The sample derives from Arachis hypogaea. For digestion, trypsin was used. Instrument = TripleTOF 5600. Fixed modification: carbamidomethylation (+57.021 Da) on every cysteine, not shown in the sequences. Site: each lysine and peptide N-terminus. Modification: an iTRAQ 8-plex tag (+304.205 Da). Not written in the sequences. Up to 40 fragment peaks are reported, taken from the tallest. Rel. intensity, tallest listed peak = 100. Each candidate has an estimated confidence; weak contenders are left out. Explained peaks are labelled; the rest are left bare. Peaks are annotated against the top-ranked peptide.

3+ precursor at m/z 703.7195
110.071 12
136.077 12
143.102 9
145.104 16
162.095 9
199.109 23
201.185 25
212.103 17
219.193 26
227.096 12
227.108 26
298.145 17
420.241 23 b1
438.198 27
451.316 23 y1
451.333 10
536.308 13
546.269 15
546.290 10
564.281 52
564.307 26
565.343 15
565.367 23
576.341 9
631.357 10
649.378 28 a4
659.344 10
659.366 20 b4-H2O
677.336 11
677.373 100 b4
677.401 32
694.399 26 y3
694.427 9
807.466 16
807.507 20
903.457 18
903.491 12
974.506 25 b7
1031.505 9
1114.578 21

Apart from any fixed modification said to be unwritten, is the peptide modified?
No modification to report.

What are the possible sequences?
DGSIPEAGTAVIENK
Posterior probability: 0.99

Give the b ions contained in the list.
b1, b4 and b7.